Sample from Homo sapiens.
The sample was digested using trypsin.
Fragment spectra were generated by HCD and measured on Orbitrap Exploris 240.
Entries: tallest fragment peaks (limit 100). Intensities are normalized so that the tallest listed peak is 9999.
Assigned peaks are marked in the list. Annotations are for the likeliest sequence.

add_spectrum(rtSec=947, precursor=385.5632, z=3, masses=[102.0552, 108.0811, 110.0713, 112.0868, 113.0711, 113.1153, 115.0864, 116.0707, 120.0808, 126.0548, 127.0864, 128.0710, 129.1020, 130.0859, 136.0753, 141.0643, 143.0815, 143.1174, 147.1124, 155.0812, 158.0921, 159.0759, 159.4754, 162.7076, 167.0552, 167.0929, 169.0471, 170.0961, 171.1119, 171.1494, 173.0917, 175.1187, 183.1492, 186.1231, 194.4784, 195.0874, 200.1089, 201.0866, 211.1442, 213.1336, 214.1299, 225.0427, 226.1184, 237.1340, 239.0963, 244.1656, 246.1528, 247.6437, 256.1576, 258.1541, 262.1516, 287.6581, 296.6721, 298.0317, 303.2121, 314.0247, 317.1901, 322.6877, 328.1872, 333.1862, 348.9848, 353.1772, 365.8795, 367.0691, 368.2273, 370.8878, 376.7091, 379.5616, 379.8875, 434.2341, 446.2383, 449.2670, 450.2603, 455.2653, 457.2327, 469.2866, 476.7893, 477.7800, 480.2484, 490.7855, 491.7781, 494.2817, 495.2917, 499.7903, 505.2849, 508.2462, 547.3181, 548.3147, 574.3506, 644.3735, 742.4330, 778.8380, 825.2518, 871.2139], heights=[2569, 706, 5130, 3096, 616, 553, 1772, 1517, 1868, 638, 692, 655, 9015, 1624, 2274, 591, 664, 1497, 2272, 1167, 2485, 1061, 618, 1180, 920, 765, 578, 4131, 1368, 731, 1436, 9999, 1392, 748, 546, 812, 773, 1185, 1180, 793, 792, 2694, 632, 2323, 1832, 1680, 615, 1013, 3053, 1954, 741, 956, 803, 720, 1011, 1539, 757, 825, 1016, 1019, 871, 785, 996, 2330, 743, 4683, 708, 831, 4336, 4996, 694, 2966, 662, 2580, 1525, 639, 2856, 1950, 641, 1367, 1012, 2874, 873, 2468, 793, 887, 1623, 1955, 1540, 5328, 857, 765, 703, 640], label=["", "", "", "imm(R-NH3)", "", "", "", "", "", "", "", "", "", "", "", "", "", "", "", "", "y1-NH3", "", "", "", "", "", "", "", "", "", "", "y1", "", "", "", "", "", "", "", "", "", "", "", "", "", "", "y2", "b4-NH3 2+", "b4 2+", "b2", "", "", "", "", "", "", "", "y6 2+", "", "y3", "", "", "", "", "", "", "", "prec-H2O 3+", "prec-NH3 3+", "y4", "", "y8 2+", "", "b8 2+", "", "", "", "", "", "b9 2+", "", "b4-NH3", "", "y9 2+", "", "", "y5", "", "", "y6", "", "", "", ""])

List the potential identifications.
RTPRPLTSAR
P(correct): 0.99

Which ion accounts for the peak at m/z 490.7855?
Identity of m/z 490.7855: b9 2+ - the first 9 residues (RTPRPLTSA), charge 2+.

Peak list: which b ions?
b2, b4, b8 and b9.